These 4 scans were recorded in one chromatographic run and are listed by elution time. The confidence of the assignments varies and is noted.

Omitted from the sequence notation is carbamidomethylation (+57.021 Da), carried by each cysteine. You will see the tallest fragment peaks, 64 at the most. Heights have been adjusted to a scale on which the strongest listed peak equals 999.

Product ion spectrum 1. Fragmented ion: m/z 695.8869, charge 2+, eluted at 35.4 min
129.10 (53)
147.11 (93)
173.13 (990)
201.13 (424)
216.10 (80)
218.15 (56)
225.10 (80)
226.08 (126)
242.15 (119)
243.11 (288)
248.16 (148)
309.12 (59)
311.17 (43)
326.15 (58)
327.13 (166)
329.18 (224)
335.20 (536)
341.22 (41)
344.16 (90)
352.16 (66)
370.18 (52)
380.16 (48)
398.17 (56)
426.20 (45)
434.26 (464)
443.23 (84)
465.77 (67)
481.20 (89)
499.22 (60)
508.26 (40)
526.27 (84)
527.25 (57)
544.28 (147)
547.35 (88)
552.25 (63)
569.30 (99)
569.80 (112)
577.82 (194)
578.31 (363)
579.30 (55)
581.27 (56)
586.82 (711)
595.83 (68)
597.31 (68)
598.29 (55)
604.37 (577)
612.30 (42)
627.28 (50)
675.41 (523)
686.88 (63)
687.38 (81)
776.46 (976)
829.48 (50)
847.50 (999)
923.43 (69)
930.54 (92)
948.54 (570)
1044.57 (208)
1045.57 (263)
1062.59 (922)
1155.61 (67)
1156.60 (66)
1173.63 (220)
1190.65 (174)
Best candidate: SLQNTATAGIVSTK
Est. probability: 99%
Mods: none
Monoisotopic mass: 1389.7464 Da
Cleavages seen: 12 of 13
Species: Homo sapiens
Matched peaks:
  847.50 y9
  173.13 a2
  776.46 y8
  1062.59 y11
  586.82 y12-H2O(2+)
  604.37 y6
  948.54 y10
  335.20 y3
  675.41 y7
  434.26 y4
  201.13 b2
  243.11 int QN
  1045.57 y11-NH3
  329.18 b3
  1173.63 y12-NH3
  1044.57 y11-H2O
  1190.65 y12
  248.16 y2
  544.28 b5
  242.15 int LQ
  147.11 y1
  930.54 y10-H2O
  344.16 int QNT
  547.35 y5
  443.23 b4
  526.27 b5-H2O
  687.38 precursor-NH3(2+)
  216.10 int NT
  595.83 y12(2+)
  597.31 b6-H2O
  465.77 y10-H2O(2+)
  686.88 precursor-H2O(2+)
  326.15 int QNT-H2O
  527.25 b5-NH3
  598.29 b6-NH3
  129.10 y1-H2O
  829.48 y9-H2O
  426.20 b4-NH3
  311.17 b3-H2O
  341.22 int AGIV

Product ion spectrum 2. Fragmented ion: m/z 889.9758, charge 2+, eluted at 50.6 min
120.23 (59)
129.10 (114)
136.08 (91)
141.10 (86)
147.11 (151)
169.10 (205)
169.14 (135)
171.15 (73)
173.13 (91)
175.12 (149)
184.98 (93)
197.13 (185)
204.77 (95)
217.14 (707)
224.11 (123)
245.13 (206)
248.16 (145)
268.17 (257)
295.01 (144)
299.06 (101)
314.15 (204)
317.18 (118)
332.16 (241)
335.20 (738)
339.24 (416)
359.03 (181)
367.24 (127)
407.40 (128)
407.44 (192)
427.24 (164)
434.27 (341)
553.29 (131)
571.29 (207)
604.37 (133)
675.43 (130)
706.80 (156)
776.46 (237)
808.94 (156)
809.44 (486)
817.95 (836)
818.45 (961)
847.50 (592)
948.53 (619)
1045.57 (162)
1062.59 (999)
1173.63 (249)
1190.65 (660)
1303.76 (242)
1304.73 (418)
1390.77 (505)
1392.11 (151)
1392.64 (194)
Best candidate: GSPFSLQNTATAGIVSTK
Est. probability: 99%
Mods: none
Monoisotopic mass: 1777.9210 Da
Cleavages seen: 12 of 17
Species: Homo sapiens
Matched peaks:
  1062.59 y11
  818.45 y16(2+) isotope
  817.95 y16(2+)
  335.20 y3
  217.14 int PF-CO
  1190.65 y12
  948.53 y10
  847.50 y9
  1390.77 y14
  809.44 y16-NH3(2+)
  434.27 y4
  1173.63 y12-NH3
  332.16 int SPF
  776.46 y8
  571.29 b6-H2O
  245.13 int PF
  314.15 int SPF-H2O
  1045.57 y11-NH3
  808.94 y16-H2O(2+)
  147.11 y1
  248.16 y2
  604.37 y6
  224.11 b3-H2O
  317.18 y3-H2O
  129.10 y1-H2O

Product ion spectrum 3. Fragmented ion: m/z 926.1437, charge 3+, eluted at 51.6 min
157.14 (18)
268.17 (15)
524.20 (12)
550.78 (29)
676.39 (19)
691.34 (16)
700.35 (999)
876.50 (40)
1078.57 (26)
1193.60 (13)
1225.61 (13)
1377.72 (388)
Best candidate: (carb)-N(deam)GKPITTTTDVVKALDSDSLSMAVLR
Est. probability: 45%
Not ruled out: (carb)-NGKPITTTTDVVKALDSDSLSMAVLR at M+1, 10%
Matched peaks (best match):
  1377.72 y13
  876.50 y8
  1078.57 y10
  676.39 y6
  1193.60 y11

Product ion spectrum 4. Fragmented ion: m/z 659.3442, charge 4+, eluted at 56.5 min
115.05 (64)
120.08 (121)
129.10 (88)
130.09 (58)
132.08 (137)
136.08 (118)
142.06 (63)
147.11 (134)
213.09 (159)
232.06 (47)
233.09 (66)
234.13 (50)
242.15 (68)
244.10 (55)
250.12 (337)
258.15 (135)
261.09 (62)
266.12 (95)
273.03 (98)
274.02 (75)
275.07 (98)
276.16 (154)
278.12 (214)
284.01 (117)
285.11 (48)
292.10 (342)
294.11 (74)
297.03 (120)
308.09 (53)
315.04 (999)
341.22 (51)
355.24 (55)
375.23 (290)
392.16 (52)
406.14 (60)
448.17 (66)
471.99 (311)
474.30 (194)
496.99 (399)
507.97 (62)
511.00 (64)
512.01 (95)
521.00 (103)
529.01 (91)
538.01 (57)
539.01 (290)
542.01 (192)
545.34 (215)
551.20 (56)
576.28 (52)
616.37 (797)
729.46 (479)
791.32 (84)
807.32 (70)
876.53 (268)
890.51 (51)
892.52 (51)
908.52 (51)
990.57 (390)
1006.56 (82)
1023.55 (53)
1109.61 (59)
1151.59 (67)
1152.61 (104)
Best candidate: (ac)-GDTGTRSAGPLRRNYNFIAAVVEK
Est. probability: 90%
Mods: acetylation on the N-terminus
Monoisotopic mass: 2633.3674 Da
Cleavages seen: 9 of 23
Species: Homo sapiens
Matched peaks:
  616.37 y6
  729.46 y7
  990.57 y9
  375.23 y3
  876.53 y8
  545.34 y5
  474.30 y4
  276.16 y2
  258.15 y2-H2O
  147.11 y1
  120.08 imm. F
  136.08 imm. Y
  129.10 y1-H2O
  242.15 int AAV
  130.09 y1-NH3
  355.24 int IAAV
  392.16 int NYN
  341.22 int AAVV

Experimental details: Species sampled: Homo sapiens. Fragment ions were generated by HCD.